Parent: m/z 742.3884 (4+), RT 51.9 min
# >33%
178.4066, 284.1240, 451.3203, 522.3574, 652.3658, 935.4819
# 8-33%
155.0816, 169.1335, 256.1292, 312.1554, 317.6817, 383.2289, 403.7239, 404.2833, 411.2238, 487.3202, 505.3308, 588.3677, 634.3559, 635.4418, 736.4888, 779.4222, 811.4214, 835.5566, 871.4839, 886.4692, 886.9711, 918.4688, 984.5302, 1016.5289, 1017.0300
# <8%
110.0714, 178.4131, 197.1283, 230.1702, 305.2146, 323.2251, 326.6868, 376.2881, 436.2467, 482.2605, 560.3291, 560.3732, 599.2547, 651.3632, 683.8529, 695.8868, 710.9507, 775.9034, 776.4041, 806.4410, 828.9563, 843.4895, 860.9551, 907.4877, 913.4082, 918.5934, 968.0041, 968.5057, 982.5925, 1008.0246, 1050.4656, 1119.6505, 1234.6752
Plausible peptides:
1) [TMTpro]-VTM[Oxidation]PGEPVDVAC[Carbamidomethyl]GVDHM[Oxidation]VTLAK[TMTpro] 0.99
Modified residues: a TMTpro tag on the N-terminus, oxidation on M3, carbamidomethylation on C12, oxidation on M17 and a TMTpro tag on K22; Formula: C115[13C]14H214N28[15N]4O40S3; Calculated monoisotopic mass: 2965.5208 Da; Mass error: +1.2 ppm; Bonds covered: 19 of 21; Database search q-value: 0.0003; Taxon: Homo sapiens; Precursor neutral mass: 2965.524 Da
Fragment assignments: y1 at 451.3203, y2 at 522.3574, y3 at 635.4418, y4 at 736.4888, y5 at 835.5566, y6 at 982.5925, y7 at 1119.6505, y7++ at 560.3291, y8 at 1234.6752, y10++ at 695.8868, y11++ at 775.9034, y12++ at 811.4214, y13++ at 860.9551, y14++ at 918.4688, y15++ at 968.0041, y16++ at 1016.5289, b1 at 404.2833, b2 at 505.3308, b3 at 652.3658, b5 at 806.4410, b6 at 935.4819, y6-CH4SO at 918.5934, y12-CH4SO++ at 779.4222, y13-CH4SO++ at 828.9563, y14-CH4SO++ at 886.4692, y16-CH4SO++ at 984.5302, y16-NH3++ at 1008.0246, b2-H2O at 487.3202, b3-CH4SO at 588.3677, b3-H2O at 634.3559, b6-CH4SO at 871.4839, a1 at 376.2881, a6 at 907.4877, int. PG at 155.0816, int. PV-CO at 169.1335, int. PV at 197.1283, int. PGE at 284.1240, int. PVD at 312.1554, int. PVDV at 411.2238, int. PVDVA at 482.2605, imm H at 110.0714, intact tag at 305.2146, y11++ M+1 at 776.4041, y14-CH4SO++ M+1 at 886.9711, y15++ M+1 at 968.5057, y16++ M+1 at 1017.0300

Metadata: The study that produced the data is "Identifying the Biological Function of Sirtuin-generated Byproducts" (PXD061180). The biological source of the sample is Homo sapiens. The sample: strain: HCT116; material: cell lysate; extract: soluble fraction after 48-58 °C heat gradient; multiplexed treatments: water control, O-acetyl-ADP-ribose, ADP-ribose, nicotinamide, NAD, AMP (1 mM each). The digest was prepared with trypsin. The mass spectrometer used was Orbitrap Fusion Lumos, with HCD as the fragmentation method.